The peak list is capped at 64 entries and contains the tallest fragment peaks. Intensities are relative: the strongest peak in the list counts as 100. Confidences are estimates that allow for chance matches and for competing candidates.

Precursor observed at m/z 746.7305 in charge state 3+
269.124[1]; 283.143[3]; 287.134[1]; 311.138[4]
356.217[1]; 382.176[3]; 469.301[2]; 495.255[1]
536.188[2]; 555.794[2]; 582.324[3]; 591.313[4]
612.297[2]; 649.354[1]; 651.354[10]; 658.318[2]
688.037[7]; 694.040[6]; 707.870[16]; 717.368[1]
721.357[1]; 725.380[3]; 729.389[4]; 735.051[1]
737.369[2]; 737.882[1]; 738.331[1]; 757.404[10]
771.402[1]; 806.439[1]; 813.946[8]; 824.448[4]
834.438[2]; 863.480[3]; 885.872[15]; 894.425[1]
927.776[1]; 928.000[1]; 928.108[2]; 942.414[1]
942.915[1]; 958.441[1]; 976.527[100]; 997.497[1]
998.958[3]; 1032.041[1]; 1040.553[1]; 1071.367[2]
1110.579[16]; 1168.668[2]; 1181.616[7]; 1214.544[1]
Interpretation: ASQPEVLVPIRLDMEIDGQK 0.90
Modifications: none
Precursor error: -1.3 ppm
Cleavages seen: 7 of 19
Taxon: Mus musculus
Measured neutral mass: 2237.170 Da
Residues the ladder does not order: A1-S2, P9-K20
Identified fragments:
y17++	976.527
y12++	707.870
y17+++	651.354
y13++	757.404
y14++	813.946
y18+++	694.040
b8	824.448
y15++	863.480
b7	725.380
b6	612.297
y18++	1040.553
y16++	928.000
b3	287.134
b3-H2O	269.124
y18-NH3++	1032.041
b8-H2O	806.439

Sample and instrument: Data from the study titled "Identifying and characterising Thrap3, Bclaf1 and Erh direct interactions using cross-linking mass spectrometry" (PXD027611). The sample material stems from Mus musculus. Experimental condition: strain: mouse embryonic stem cells; material: nuclear extract; treatment: DSSO cross-linking; extract: anti-ARID1A immunoprecipitation, high-pH reversed-phase fractionated. The protein sample was treated with trypsin for digestion. Recorded with CID fragmentation (instrument: Orbitrap Fusion Lumos).